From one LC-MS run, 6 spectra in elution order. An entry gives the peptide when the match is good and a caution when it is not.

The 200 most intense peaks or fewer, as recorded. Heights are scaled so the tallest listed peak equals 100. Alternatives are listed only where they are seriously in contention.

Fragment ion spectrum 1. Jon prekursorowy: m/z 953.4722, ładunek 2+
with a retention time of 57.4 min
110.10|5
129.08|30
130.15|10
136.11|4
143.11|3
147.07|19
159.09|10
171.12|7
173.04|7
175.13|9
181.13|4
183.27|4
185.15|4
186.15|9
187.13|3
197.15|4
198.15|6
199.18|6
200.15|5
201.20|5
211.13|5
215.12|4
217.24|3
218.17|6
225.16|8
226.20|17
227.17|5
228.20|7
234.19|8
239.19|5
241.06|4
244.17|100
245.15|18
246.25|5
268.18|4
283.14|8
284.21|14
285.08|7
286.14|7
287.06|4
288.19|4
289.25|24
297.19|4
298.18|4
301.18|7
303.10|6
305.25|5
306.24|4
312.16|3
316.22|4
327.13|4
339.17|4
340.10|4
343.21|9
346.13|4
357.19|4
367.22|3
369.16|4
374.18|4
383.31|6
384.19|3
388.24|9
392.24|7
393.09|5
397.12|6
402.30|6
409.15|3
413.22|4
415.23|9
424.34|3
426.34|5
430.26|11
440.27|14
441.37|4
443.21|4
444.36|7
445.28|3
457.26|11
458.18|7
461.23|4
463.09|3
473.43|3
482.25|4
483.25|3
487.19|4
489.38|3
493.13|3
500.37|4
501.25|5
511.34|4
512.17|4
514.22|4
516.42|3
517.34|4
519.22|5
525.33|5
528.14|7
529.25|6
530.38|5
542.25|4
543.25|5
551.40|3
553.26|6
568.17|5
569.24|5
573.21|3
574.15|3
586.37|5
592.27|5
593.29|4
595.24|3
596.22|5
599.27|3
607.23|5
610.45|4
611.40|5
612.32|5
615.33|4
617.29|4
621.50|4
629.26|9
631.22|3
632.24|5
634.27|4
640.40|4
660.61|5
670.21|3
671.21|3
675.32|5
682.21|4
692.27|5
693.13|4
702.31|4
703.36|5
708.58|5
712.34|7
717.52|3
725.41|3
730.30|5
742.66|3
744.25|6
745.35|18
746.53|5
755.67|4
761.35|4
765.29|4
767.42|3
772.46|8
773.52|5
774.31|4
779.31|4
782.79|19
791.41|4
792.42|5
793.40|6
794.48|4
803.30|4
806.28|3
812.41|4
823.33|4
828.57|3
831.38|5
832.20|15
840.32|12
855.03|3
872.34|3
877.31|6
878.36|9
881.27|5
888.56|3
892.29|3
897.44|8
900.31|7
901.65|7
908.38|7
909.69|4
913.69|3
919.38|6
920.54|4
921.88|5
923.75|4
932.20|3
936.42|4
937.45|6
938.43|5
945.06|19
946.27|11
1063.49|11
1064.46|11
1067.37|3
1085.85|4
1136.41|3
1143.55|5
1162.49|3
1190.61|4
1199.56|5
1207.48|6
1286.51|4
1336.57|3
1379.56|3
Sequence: INN[Deamidated]GKTDVYQWENVPK [high, 95%]
Matched peaks:
147.07 → y1
244.17 → y2
457.26 → y4
586.37 → y5
772.46 → y6
1063.49 → y8
228.20 → b2
629.26 → b6
744.25 → b7
129.08 → y1-H2O
226.20 → y2-H2O
440.27 → y4-NH3
211.13 → b2-NH3
612.32 → b6-NH3
343.21 → y3 or b3
782.79 → y13++ or b13++
136.11 → immonium Y
159.09 → immonium W
441.37 → y4-NH3 isotope

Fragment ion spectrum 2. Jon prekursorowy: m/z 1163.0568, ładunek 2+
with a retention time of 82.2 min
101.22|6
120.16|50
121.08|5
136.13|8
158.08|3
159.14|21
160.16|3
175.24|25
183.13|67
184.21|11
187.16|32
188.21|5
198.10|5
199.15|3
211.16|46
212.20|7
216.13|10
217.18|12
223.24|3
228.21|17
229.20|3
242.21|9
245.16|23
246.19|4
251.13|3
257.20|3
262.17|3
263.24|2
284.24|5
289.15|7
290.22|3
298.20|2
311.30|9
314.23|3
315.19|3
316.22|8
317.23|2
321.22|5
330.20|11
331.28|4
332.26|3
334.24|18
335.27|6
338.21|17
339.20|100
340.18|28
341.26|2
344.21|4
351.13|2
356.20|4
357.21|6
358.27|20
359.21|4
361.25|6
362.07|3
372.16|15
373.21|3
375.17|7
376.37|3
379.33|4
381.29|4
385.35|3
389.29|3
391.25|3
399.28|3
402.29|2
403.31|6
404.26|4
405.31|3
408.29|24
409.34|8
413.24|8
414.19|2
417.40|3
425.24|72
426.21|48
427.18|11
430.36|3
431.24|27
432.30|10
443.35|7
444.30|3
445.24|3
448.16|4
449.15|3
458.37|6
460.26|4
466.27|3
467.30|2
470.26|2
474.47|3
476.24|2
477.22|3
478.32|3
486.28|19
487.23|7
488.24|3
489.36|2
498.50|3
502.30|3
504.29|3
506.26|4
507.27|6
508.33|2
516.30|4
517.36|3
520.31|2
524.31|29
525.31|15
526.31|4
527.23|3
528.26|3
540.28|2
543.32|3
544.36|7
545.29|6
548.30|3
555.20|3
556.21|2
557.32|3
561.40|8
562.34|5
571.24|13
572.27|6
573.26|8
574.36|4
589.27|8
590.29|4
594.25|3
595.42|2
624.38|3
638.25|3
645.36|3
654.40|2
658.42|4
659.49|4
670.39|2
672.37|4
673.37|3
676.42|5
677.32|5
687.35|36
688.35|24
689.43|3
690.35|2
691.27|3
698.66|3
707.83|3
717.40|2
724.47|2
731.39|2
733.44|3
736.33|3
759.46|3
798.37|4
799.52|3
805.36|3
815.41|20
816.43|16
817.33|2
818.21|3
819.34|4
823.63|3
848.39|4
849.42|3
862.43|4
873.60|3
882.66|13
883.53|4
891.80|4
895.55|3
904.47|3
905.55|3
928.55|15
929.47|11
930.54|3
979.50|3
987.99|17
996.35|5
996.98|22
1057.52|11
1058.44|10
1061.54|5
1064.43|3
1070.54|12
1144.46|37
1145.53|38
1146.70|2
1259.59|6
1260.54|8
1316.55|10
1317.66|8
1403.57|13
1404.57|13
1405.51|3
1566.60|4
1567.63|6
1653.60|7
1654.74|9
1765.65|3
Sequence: SVFPIQSYSGN[Deamidated]SELQYVSYR [moderate, 80%]; or SVFPIQSYSGNSELQ[Deamidated]YVSYR [very low, 15%]
Matched peaks for the leading candidate:
175.24 → y1
338.21 → y2
425.24 → y3
524.31 → y4
687.35 → y5
815.41 → y6
928.55 → y7
1057.52 → y8
1144.46 → y9
1259.59 → y10
1316.55 → y11
1403.57 → y12
187.16 → b2
334.24 → b3
431.24 → b4
544.36 → b5
672.37 → b6
759.46 → b7
158.08 → y1-NH3
321.22 → y2-NH3
408.29 → y3-NH3
506.26 → y4-H2O
507.27 → y4-NH3
670.39 → y5-NH3
798.37 → y6-NH3
882.66 → y15-H2O++
316.22 → b3-H2O
413.24 → b4-H2O
654.40 → b6-H2O
904.47 → b8-H2O
159.14 → a2
403.31 → a4
516.30 → a5
731.39 → a7
120.16 → immonium F
136.13 → immonium Y
409.34 → y3-NH3 isotope
414.19 → b4-H2O isotope
432.30 → b4 isotope
508.33 → y4-NH3 isotope
673.37 → b6 isotope
929.47 → y7 isotope
1317.66 → y11 isotope
1404.57 → y12 isotope

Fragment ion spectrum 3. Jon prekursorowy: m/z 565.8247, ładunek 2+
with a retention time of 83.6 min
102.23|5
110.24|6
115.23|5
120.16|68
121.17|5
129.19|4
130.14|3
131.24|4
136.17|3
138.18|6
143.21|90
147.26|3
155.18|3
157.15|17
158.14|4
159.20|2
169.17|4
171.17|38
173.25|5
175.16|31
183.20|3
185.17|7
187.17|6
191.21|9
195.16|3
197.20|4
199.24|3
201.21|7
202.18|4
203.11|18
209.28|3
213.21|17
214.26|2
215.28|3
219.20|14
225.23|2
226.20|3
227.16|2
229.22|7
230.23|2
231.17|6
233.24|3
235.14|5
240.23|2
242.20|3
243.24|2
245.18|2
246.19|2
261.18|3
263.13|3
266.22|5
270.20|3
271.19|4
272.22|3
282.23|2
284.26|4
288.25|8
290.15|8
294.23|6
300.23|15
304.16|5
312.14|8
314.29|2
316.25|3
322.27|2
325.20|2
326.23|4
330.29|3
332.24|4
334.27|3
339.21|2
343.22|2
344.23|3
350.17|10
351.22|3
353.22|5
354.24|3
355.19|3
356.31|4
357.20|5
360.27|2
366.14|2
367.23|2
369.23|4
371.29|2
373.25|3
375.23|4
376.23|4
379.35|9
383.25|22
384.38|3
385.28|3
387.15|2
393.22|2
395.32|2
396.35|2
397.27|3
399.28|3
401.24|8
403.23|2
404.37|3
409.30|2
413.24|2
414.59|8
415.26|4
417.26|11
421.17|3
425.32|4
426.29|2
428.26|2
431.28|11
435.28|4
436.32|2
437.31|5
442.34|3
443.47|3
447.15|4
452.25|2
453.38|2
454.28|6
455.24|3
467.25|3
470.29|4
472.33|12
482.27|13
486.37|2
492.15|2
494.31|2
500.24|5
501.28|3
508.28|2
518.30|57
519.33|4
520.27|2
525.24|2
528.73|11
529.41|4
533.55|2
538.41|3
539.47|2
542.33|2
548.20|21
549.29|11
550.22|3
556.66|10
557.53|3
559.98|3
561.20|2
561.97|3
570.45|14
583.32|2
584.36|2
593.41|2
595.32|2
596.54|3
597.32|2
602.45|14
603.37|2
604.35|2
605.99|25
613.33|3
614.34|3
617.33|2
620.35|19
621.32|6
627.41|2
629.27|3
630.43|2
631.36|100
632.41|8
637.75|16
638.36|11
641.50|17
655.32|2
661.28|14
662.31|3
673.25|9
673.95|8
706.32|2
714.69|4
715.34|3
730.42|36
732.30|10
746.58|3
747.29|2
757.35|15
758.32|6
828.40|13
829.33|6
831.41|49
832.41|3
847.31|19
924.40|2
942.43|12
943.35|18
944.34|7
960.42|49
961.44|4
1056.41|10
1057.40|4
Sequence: GIETVLSE[Methyl]LR [high, 90%]
Matched peaks:
175.16 → y1
288.25 → y2
431.28 → y3
518.30 → y4
631.36 → y5
730.42 → y6
831.41 → y7
960.42 → y8
171.17 → b2
300.23 → b3
401.24 → b4
157.15 → y1-H2O
942.43 → y8-H2O
282.23 → b3-H2O
383.25 → b4-H2O
482.27 → b5-H2O
143.21 → a2
373.25 → a4
556.66 → p-H2O++
384.38 → b4-H2O isotope
519.33 → y4 isotope
632.41 → y5 isotope
832.41 → y7 isotope
961.44 → y8 isotope

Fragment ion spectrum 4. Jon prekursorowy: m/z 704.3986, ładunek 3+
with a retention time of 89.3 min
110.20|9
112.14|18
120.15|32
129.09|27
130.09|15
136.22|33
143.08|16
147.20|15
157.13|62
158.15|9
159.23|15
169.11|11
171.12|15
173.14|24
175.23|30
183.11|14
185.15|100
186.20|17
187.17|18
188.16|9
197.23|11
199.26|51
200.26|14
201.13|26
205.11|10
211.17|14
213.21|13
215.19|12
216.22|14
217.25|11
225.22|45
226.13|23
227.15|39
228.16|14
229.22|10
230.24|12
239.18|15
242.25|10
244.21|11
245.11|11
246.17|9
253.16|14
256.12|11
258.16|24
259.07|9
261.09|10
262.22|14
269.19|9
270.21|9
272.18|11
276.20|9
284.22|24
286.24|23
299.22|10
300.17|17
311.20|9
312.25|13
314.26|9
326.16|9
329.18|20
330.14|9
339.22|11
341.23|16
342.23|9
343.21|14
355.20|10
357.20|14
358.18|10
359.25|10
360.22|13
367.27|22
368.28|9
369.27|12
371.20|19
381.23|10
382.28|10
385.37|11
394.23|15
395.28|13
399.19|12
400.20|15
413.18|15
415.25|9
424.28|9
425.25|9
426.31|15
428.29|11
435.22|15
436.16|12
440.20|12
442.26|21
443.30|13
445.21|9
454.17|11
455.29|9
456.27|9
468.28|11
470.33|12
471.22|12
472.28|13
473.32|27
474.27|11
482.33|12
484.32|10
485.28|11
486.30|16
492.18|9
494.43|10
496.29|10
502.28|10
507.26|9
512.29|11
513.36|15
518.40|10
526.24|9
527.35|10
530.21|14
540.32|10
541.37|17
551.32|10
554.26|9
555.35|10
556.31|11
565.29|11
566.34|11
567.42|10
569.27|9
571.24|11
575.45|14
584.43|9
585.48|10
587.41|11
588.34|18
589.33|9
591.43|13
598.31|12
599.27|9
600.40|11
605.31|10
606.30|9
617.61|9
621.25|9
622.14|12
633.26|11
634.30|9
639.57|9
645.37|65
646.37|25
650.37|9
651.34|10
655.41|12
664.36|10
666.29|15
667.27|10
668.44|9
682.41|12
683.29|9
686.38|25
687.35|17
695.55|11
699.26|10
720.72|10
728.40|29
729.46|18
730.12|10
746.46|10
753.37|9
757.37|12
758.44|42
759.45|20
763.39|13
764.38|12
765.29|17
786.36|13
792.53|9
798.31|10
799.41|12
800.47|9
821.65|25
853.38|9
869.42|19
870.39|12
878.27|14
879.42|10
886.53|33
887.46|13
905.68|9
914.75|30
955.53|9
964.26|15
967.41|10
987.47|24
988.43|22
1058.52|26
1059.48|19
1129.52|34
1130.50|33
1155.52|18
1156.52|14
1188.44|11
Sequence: LAVGEALTNIAATQIGDIK[Carbamidomethyl]R [high, 90%]
Matched peaks:
360.22 → y2
473.32 → y3
588.34 → y4
645.37 → y5
758.44 → y6
886.53 → y7
987.47 → y8
1058.52 → y9
1129.52 → y10
565.29 → y10++
821.65 → y15++
914.75 → y17++
964.26 → y18++
185.15 → b2
284.22 → b3
341.23 → b4
470.33 → b5
541.37 → b6
157.13 → a2 or y1-H2O
474.27 → y3 isotope
589.33 → y4 isotope
646.37 → y5 isotope
759.45 → y6 isotope
887.46 → y7 isotope
1059.48 → y9 isotope

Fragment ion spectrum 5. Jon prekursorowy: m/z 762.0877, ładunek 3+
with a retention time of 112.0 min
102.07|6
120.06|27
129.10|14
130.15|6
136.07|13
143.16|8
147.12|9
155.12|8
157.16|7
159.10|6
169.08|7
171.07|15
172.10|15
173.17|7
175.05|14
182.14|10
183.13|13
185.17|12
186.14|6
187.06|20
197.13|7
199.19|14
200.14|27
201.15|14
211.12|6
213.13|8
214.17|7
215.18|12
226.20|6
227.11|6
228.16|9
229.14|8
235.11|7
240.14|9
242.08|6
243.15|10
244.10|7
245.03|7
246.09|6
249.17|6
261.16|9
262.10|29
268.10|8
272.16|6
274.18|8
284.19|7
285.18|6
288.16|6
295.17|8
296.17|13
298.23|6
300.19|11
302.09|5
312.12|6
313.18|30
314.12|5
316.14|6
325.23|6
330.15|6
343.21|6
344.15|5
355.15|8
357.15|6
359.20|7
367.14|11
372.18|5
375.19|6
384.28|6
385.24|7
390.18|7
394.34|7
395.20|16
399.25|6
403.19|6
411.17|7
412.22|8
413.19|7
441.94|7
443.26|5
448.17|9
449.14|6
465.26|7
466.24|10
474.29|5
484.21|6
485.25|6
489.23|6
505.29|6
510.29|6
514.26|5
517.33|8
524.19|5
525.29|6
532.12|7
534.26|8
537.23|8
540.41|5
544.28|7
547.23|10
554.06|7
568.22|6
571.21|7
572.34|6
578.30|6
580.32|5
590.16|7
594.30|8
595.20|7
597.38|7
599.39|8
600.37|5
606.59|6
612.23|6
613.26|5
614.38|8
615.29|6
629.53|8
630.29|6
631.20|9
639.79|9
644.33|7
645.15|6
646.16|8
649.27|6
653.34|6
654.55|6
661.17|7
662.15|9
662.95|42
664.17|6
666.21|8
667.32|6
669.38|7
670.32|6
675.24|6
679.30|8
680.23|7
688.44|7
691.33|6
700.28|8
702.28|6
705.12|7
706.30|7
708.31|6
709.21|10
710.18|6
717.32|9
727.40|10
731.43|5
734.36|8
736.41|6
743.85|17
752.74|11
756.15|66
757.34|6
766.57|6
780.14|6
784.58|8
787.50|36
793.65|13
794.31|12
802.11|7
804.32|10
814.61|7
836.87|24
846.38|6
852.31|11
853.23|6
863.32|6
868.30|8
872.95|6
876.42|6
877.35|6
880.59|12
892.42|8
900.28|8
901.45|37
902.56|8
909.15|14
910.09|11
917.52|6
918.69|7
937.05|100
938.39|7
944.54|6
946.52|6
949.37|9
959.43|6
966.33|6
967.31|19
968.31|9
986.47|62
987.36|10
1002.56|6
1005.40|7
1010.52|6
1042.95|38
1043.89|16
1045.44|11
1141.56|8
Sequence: QAIVAEVSEVAK[Methyl]GALSAVVADSR [moderate, 75%]; or QAIVAEVSE[Methyl]VAKGALSAVVADSR [very low, 10%]
Matched peaks for the leading candidate:
175.05 → y1
262.10 → y2
448.17 → y4
547.23 → y5
646.16 → y6
717.32 → y7
804.32 → y8
917.52 → y9
1045.44 → y11
679.30 → y14++
743.85 → y15++
787.50 → y16++
836.87 → y17++
901.45 → y18++
937.05 → y19++
986.47 → y20++
1042.95 → y21++
200.14 → b2
313.18 → b3
412.22 → b4
612.23 → b6
784.58 → b16++
182.14 → b2-H2O
295.17 → b3-H2O
296.17 → b3-NH3
395.20 → b4-NH3
466.24 → b5-NH3
594.30 → y12++ or b6-H2O
756.15 → p-H2O+++

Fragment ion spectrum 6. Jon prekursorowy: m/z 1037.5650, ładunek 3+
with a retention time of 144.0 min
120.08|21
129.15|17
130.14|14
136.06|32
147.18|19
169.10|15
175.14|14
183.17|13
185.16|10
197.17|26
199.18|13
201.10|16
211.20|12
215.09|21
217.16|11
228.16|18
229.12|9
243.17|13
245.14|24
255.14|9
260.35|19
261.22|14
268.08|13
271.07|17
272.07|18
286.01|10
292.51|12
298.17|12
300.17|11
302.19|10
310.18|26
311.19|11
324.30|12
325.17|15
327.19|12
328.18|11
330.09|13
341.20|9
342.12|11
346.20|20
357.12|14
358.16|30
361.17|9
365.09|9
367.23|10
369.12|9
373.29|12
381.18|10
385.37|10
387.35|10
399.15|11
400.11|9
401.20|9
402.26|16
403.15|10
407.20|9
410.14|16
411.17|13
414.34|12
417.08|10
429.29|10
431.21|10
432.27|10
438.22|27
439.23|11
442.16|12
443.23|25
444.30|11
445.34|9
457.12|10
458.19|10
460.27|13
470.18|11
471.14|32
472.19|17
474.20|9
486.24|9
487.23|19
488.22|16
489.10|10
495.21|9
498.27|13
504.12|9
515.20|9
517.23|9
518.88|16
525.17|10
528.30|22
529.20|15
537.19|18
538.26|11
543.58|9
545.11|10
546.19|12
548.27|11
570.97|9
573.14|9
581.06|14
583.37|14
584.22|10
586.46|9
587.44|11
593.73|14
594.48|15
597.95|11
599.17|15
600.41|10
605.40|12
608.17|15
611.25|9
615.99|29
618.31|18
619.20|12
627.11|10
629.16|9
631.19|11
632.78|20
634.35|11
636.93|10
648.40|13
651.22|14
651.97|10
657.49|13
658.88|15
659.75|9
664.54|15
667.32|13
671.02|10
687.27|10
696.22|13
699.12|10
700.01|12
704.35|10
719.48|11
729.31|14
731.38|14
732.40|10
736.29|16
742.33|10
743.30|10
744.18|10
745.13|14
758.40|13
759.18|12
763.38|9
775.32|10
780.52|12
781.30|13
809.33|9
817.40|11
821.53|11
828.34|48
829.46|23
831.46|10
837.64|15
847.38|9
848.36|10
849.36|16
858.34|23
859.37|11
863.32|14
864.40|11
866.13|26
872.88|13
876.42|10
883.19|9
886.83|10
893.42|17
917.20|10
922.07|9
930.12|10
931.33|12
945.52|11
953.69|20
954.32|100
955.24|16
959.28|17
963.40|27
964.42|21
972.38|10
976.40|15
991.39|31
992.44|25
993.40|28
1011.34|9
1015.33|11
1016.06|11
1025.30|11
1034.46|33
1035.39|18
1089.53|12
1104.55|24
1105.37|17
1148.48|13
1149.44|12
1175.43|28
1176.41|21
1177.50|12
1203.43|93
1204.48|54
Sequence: MLTPPRPAEPLPPYIGMTLASFLENILK picked at isotope +1 [very high, 98%]
Matched peaks:
373.29 → y3
487.23 → y4
729.31 → y6
876.42 → y7
963.40 → y8
1034.46 → y9
954.32 → y17++
696.22 → b6
993.40 → b9
1203.43 → b11
828.34 → b15-H2O++
775.32 → y14++ or b7-H2O
120.08 → immonium F
136.06 → immonium Y
964.42 → y8 isotope
1035.39 → y9 isotope
1204.48 → b11 isotope

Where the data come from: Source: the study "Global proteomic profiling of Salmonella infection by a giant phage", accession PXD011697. Species of origin: Salmonella phage SPN3US. Sample conditions: material: cells; medium: M9CA medium with glucose. For digestion, trypsin was used. The instrument used was Orbitrap Fusion Lumos. MS2 resolution: low (0.5 m/z tolerance).